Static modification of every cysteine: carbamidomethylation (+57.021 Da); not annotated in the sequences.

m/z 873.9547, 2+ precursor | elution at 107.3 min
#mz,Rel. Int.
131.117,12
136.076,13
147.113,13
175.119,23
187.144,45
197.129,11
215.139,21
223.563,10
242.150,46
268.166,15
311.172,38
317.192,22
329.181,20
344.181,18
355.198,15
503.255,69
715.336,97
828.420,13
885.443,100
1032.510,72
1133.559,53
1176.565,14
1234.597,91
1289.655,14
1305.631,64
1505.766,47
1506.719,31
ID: IQSLATTFGLPDADAAR - confident, 99%
PTMs: none
Elemental formula: C76H123N21O26
Calculated mass: 1745.8948 Da
Matched intensity: 78%
Bonds covered: 12 of 16
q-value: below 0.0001
Protein: SPOC domain-containing protein (CHLRE_03g155850v5, A0A2K3DW05)
Protein positions: 392-408
Organism: Chlamydomonas reinhardtii
Neutral mass: 1745.895 Da
Order not shown by the fragments: I1-Q2, P11-D12, A13-D14
Identified fragments:
* 175.119 = y(1)
* 317.192 = y(3)
* 503.255 = y(5)
* 715.336 = y(7)
* 828.420 = y(8)
* 885.443 = y(9)
* 1032.510 = y(10)
* 1133.559 = y(11)
* 1234.597 = y(12)
* 1305.631 = y(13)
* 1505.766 = y(15)
* 242.150 = b(2)
* 329.181 = b(3)
* 311.172 = b(3)-H2O
* 268.166 = internal-GLP

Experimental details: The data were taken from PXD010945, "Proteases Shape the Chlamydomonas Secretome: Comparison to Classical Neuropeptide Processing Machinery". The sample was taken from Chlamydomonas reinhardtii. Soluble secretome of mating Chlamydomonas reinhardtii gametes (plus and minus mixed) was analysed to find proteases and cleaved extracellular matrix proteins such as pherophorins. Proteins were fractionated by SDS-PAGE gel slices and identified by LC-MS/MS. Runs are replicate secretome preparations without a comparison between conditions. The sample: material: soluble secretome of mating gametes; extract: SDS-PAGE gel slice, tryptic digest. Protease used: trypsin. The instrument in this experiment was Orbitrap Fusion.